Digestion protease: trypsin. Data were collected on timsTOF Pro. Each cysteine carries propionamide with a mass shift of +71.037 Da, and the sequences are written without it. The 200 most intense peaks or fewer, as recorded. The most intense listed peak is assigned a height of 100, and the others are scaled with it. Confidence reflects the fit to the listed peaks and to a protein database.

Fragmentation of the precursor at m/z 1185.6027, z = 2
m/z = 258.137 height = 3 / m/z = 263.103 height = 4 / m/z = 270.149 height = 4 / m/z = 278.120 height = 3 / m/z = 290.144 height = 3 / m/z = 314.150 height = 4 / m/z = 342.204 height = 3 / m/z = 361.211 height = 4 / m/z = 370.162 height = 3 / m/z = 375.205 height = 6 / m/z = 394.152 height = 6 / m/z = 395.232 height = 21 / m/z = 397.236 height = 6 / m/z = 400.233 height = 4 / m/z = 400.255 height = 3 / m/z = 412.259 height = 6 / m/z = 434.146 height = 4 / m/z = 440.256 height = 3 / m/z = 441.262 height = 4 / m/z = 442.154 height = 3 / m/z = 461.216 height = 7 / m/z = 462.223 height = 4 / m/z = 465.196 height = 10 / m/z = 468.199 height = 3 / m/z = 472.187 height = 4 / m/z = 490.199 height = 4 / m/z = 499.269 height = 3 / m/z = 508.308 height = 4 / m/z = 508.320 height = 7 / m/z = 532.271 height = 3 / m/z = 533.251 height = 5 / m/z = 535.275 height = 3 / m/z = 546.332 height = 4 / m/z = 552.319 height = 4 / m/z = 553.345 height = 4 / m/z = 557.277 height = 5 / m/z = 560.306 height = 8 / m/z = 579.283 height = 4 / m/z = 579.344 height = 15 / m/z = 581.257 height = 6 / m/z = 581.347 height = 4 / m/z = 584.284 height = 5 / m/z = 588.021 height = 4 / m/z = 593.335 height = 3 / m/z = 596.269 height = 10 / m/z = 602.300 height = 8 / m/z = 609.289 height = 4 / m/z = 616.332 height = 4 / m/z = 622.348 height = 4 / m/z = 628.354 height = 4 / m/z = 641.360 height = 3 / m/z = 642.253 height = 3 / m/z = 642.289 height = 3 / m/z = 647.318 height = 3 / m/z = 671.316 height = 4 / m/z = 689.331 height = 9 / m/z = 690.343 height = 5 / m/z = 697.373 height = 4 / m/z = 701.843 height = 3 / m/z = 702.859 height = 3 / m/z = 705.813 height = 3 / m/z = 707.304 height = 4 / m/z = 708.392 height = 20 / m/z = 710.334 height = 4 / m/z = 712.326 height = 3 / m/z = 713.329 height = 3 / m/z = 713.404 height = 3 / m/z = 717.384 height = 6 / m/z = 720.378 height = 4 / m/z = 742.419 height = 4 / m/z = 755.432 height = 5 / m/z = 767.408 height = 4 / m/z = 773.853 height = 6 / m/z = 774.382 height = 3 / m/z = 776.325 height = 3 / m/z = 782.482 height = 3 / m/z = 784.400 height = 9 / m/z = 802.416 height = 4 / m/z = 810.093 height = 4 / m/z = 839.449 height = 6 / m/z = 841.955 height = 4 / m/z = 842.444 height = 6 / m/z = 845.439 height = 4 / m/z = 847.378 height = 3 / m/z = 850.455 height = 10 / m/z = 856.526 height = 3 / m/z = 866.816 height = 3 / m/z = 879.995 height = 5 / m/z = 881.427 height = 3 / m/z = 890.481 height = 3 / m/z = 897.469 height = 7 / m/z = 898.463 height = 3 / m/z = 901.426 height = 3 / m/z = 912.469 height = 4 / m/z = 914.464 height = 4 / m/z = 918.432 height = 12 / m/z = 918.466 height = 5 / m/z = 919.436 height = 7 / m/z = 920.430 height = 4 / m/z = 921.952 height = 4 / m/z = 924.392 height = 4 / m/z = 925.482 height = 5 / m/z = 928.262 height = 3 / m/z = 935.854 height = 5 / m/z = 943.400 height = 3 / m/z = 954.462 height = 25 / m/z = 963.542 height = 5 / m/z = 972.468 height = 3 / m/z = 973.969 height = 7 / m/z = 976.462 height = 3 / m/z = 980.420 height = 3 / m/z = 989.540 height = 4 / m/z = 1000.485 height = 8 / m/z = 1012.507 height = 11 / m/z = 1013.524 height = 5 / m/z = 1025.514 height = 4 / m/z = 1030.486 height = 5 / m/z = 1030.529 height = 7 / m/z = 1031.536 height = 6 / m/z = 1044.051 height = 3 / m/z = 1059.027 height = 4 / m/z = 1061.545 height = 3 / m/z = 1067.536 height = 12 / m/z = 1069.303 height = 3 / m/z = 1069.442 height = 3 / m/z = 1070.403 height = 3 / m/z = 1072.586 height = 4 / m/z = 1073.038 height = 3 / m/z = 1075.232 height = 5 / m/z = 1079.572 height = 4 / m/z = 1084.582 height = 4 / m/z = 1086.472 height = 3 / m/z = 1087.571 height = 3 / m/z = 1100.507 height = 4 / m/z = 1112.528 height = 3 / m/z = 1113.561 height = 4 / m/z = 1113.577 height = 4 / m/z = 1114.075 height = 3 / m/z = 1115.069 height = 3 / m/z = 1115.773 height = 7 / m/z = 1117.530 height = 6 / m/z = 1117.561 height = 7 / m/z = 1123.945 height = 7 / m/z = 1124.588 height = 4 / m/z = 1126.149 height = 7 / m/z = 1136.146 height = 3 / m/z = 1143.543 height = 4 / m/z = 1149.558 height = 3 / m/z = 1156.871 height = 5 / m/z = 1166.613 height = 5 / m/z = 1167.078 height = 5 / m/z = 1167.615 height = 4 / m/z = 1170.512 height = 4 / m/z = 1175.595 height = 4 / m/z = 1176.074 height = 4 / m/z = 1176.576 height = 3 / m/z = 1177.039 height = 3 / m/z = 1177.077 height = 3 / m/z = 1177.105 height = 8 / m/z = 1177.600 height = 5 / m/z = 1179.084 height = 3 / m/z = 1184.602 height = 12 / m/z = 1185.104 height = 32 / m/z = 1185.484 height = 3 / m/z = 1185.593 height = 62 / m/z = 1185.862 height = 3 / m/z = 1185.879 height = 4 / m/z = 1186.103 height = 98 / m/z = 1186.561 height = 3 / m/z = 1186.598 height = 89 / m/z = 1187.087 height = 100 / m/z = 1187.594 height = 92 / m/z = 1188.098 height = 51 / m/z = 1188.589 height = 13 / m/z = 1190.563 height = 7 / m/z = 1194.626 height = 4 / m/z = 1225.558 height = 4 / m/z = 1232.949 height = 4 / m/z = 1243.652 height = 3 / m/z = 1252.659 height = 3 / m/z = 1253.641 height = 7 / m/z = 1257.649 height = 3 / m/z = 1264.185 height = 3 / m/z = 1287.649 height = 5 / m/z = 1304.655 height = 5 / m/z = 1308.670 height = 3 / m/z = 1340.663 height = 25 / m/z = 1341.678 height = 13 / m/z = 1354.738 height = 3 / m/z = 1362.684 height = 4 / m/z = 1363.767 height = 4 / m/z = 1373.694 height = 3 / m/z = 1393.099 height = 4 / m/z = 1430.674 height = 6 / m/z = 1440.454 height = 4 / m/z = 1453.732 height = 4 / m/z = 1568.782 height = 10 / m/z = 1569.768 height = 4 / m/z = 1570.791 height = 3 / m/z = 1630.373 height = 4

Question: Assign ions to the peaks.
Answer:
y3 +TFK: 395.232
y4 +I: 508.308
y5 +A: 579.344
y6 +E: 708.392
y7 +M: 839.449
y8 +D: 954.462
y9 +L: 1067.536
y10 +V: 1166.613
y11 +S: 1253.641
y12 +S: 1340.663
y14 +DI: 1568.782
y18 2+: 1000.485
y20 2+ +LL: 1113.577
b6: 602.300
b7 +S: 689.331
b8 +I: 802.416
b10 +DI: 1030.529
b11 +S: 1117.561
b6-H2O: 584.284
b7-H2O: 671.316
b8-H2O: 784.400
b10-H2O: 1012.507
p-NH3 2+: 1177.105
internal IDI: 342.204
internal CSID: 490.199
b10 iso1: 1031.536
y20 2+ iso1: 1114.075
y10 iso1: 1167.615
p-NH3 2+ iso1: 1177.600
y12 iso1: 1341.678

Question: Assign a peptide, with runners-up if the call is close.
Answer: GSLLGCSIDISSVLDMEAITFK [high, 99%]

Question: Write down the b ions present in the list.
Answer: b6, b7, b8, b10 and b11.